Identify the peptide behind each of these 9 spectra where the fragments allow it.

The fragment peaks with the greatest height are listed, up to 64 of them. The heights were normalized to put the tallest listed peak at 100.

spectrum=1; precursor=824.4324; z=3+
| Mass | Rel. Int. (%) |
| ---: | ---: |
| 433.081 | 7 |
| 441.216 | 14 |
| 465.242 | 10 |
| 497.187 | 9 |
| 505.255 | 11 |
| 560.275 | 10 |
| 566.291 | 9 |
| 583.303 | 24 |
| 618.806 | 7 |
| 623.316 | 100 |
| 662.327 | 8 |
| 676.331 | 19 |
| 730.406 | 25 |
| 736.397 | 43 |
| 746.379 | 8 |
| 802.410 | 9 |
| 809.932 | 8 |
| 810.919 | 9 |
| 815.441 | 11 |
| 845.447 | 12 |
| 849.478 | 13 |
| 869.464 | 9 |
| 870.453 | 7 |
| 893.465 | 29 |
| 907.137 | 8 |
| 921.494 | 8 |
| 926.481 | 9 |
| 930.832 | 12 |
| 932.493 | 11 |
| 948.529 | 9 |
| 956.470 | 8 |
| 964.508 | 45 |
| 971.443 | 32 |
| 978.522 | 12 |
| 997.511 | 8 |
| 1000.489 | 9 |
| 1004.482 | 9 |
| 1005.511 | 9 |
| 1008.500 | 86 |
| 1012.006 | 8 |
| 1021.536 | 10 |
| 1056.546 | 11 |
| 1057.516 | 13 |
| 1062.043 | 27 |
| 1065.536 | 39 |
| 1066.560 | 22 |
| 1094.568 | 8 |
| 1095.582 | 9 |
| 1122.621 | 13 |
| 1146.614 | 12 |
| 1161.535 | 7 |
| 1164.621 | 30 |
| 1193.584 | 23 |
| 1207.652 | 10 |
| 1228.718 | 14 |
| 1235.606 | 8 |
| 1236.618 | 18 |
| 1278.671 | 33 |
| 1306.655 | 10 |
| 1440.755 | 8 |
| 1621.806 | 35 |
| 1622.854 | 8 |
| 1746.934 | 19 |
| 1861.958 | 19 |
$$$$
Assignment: LGNYLDPEKYIVTDLLGTGGFGK via the M+1 peak 99%
Share of listed intensity explained: 42%
Annotation: {"465.24": "y5", "566.29": "y6", "623.32": "y7", "676.33": "b6", "730.41": "internal PEKYIV", "736.40": "y8", "802.41": "b14-H2O^2", "849.48": "y9", "964.51": "y10", "1065.54": "y11", "1146.61": "y12-H2O", "1164.62": "y12", "1193.58": "b10", "1278.67": "a11", "1306.66": "b11", "1440.76": "y14", "1621.81": "b14"}

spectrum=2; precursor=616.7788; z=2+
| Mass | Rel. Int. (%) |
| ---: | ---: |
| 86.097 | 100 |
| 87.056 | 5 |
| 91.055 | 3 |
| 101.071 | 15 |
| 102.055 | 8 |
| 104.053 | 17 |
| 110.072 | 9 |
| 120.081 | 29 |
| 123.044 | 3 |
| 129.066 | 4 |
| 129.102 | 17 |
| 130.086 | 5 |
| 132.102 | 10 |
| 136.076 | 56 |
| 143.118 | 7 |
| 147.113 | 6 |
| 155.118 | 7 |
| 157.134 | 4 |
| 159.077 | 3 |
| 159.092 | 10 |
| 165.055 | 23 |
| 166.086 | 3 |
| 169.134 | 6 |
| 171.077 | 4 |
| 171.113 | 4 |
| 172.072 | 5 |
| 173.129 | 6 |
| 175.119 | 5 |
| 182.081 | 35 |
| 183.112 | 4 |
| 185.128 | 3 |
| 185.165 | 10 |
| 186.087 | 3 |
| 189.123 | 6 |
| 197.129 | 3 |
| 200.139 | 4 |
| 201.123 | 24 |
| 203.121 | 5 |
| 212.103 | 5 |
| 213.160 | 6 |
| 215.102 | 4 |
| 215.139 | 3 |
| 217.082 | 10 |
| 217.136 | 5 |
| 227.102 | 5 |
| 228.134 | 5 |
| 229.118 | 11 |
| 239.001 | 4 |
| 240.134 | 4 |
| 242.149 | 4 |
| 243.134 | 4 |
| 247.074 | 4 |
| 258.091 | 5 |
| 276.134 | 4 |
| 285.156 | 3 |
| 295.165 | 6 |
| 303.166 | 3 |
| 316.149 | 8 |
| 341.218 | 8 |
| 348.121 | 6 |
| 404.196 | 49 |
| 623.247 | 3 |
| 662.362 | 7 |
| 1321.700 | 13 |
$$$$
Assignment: TDMFQTVDLY 65%
Annotation: {"86.10": "imm L/I", "101.07": "imm Q", "104.05": "imm M", "120.08": "imm F", "136.08": "imm Y", "182.08": "y1", "217.08": "b2", "295.17": "y2", "316.15": "internal TVD", "348.12": "b3", "623.25": "b5"}

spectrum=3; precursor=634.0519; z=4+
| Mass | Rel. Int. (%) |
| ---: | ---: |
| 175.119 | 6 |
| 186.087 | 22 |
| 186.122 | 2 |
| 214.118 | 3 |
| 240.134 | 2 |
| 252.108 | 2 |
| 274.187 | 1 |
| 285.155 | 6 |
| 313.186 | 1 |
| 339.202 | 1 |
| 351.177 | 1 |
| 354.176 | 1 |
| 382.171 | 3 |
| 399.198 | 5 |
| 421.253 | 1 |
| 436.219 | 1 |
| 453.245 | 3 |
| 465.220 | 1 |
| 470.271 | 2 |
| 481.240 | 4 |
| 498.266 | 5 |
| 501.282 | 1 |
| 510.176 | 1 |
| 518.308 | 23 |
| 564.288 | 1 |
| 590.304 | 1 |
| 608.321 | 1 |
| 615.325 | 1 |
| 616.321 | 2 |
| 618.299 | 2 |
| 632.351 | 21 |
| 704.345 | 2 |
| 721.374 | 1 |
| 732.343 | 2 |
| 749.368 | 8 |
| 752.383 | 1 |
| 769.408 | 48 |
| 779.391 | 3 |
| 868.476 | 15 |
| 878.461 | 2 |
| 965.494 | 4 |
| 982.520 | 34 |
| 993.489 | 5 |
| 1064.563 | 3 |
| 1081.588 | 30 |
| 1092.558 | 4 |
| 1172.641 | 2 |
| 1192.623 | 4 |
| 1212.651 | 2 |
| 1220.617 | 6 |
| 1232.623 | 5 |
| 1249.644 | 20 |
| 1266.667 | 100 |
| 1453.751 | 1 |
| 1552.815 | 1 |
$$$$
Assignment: C(pyrocam)GTHAPGWMVGSHPSLHYSLVTR 35%
Annotation: {"175.12": "y1", "510.18": "b5", "1172.64": "y10", "1453.75": "y13", "1552.82": "y14"}

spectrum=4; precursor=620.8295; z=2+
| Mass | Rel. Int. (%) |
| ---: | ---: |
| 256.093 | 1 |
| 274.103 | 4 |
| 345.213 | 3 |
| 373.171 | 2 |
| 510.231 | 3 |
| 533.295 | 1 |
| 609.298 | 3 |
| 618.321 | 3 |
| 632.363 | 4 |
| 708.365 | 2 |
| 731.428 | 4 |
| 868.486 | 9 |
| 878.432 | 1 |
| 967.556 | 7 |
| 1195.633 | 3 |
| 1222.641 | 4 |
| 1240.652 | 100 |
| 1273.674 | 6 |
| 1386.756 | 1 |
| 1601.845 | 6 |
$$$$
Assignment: (cam)-SEVHVVSTPTK 60%; SE(cam)VHVVSTPTK 10%
The peaks do not settle the modification site.
Annotation for the first candidate: {"256.09": "b2-H2O", "274.10": "b2", "345.21": "y3", "373.17": "b3", "510.23": "b4", "533.30": "y5", "609.30": "b5", "632.36": "y6", "708.37": "b6", "731.43": "y7", "868.49": "y8", "878.43": "b8-H2O", "967.56": "y9", "1240.65": "precursor"}

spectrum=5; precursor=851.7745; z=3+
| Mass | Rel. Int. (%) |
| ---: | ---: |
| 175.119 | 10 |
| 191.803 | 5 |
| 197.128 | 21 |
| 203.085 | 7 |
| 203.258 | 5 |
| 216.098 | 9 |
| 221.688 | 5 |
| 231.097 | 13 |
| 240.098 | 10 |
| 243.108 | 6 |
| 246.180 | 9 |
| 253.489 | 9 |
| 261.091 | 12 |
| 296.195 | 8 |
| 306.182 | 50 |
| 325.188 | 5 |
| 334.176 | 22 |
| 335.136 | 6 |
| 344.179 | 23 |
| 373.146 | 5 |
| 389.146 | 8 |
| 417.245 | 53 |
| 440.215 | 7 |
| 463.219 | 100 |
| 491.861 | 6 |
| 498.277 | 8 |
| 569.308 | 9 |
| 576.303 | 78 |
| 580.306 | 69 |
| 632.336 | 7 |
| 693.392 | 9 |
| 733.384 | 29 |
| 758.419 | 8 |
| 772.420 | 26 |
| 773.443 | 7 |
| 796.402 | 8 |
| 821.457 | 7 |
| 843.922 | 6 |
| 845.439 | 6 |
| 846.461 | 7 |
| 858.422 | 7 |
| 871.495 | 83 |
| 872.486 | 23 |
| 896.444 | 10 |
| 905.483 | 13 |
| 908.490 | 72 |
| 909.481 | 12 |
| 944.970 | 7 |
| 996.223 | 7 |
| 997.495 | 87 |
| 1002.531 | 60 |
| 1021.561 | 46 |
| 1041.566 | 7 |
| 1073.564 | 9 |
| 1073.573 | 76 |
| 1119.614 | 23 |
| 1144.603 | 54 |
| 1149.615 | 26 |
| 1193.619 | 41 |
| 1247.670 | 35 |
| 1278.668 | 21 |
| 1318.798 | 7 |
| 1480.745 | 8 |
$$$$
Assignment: (cam)-LYELPVVMAAMEQLSQIYGNVK 75%
Annotation: {"197.13": "internal PV", "203.09": "internal MA", "216.10": "internal SQ", "246.18": "y2", "261.09": "internal ME", "296.20": "internal PVV", "306.18": "a2", "334.18": "b2", "335.14": "internal YGN", "389.15": "internal MEQ", "417.25": "y4", "463.22": "b3", "498.28": "internal PVVMA", "569.31": "internal PVVMAA", "576.30": "b4", "580.31": "y5", "693.39": "y6", "772.42": "b6", "821.46": "y7", "871.50": "b7", "908.49": "y8", "1002.53": "b8", "1021.56": "y9", "1073.57": "b9", "1144.60": "b10", "1149.62": "y10", "1278.67": "y11", "1480.75": "y13"}

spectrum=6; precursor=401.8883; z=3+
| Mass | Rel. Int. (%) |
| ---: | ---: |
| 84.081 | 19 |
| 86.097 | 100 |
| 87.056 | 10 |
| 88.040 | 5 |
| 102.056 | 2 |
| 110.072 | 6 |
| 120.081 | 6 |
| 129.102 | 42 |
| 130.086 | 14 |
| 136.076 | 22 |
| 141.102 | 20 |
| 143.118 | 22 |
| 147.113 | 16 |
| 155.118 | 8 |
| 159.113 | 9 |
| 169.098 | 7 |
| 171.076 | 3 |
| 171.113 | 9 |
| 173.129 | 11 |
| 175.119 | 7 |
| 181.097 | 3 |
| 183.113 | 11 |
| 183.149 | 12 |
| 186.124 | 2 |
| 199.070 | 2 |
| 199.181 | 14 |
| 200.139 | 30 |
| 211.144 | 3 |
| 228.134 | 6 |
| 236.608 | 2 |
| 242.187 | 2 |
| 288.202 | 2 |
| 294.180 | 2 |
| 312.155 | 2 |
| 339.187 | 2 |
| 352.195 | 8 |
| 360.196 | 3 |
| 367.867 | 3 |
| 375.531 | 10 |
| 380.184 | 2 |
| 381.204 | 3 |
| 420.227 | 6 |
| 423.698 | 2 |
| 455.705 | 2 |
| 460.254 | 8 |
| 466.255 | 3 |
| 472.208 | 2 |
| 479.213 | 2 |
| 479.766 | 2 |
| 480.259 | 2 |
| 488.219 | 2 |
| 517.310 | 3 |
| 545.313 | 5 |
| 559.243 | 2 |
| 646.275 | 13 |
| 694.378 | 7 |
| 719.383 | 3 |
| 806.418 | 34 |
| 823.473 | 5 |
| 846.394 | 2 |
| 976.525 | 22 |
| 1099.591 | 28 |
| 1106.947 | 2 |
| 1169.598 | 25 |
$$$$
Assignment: NLGLSNK(cam)C(cam)LK 75%
Annotation: {"84.08": "imm K-NH3", "86.10": "imm L/I", "87.06": "a1", "129.10": "y1-H2O", "130.09": "y1-NH3", "143.12": "internal LG-CO", "147.11": "y1", "171.11": "internal LG", "200.14": "a2", "228.13": "b2", "242.19": "y2-H2O", "360.20": "y5^2", "420.23": "y3", "460.25": "y7^2", "719.38": "y5", "806.42": "y6", "976.53": "y8"}

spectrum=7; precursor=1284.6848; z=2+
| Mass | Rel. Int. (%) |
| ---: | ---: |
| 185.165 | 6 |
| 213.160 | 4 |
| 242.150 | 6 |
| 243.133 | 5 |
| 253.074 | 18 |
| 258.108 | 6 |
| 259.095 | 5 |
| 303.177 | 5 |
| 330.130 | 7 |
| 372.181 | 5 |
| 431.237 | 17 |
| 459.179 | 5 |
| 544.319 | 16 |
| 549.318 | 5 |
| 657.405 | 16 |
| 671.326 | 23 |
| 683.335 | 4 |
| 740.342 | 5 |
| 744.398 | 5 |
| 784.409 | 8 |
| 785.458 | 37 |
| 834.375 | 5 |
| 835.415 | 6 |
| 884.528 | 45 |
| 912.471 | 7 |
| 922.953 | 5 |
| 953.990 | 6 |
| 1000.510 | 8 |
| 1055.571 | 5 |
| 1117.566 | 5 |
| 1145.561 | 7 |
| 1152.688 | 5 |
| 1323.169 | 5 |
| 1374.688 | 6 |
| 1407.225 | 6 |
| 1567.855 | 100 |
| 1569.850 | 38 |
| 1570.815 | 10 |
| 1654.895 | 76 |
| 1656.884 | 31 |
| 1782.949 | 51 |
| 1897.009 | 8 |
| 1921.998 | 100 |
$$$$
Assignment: VLEEEALQSPEMNLVVQLLQQR via the M+2 peak 99%
Share of listed intensity explained: 58%
Annotation: {"185.17": "a2", "213.16": "b2", "242.15": "internal LQ", "243.13": "internal LE", "259.10": "internal EE", "303.18": "y2", "330.13": "internal EEA", "431.24": "y3", "544.32": "y4", "657.41": "y5", "671.33": "b6", "784.41": "b7", "785.46": "y6", "884.53": "y7", "912.47": "b8", "1567.86": "y13", "1654.90": "y14", "1782.95": "y15"}

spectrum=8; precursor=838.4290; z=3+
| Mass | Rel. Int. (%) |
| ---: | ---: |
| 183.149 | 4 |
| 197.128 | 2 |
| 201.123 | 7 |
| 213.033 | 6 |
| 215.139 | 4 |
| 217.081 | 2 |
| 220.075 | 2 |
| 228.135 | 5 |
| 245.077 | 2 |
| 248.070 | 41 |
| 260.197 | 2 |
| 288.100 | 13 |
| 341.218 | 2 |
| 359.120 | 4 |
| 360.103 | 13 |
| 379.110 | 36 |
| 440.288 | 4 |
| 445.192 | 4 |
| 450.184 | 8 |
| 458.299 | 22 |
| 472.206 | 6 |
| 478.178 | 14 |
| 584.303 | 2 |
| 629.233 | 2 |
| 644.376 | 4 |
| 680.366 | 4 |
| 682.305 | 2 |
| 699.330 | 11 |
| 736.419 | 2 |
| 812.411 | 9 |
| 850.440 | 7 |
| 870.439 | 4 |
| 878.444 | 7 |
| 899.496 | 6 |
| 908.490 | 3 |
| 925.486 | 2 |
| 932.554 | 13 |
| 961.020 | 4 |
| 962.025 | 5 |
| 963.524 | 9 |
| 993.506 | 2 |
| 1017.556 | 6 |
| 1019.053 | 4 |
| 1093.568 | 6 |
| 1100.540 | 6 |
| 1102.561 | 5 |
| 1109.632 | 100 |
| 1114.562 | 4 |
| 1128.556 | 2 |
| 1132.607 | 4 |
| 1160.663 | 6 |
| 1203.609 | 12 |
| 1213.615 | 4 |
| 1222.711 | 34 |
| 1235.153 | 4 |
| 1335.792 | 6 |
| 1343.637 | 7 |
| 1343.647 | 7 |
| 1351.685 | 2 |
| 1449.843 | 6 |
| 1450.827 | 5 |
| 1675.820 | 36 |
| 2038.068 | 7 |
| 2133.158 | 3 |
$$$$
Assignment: SC(cam)MVIDDQLNILPLTSHSLNIK via the M+2 peak 85%; SC(cam)MVIDDQLN(deam)ILPLTSHSLNIK via the M+1 peak 5%
A deamidated peptide is hard to tell from a heavier isotope of the unmodified one.
Share of listed intensity explained: 52%
Annotation for the first candidate: {"197.13": "internal LT-H2O", "201.12": "internal SL", "215.14": "internal LT", "220.08": "a2", "228.14": "internal LN", "248.07": "b2", "260.20": "y2", "341.22": "internal LNI", "359.12": "internal DDQ", "379.11": "b3", "450.18": "a4", "472.21": "internal IDDQ", "478.18": "b4", "899.50": "y8", "961.02": "y17^2", "1017.56": "y18^2", "1109.63": "y10", "1132.61": "y20^2", "1222.71": "y11", "1335.79": "y12", "1449.84": "y13"}

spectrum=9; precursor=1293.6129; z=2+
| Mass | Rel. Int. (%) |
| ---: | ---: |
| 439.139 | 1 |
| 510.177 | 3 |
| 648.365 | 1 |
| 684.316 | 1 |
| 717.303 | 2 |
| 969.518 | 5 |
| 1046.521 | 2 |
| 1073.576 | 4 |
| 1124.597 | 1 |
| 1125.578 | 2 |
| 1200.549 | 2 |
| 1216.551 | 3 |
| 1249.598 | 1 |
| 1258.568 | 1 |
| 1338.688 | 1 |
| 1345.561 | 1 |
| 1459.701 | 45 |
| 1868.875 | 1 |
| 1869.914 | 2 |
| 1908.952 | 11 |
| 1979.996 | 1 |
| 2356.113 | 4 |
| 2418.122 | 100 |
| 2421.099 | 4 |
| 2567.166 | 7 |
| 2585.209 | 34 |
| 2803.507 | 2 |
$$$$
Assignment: NDHAAAHPLATLDSVC(cam)EVASDYTK via the M+1 peak 60%
Annotation: {"684.32": "y6", "717.30": "b7", "1258.57": "y11", "1868.88": "y17", "2356.11": "y22"}

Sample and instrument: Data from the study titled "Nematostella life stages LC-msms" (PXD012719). The material is from Nematostella vectensis. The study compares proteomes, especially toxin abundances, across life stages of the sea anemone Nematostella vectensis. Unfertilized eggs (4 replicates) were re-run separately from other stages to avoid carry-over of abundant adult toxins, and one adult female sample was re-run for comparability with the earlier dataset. Protein digestion was performed with trypsin. Spectra from Q Exactive. Note that fragments of known charge are reported as if singly charged.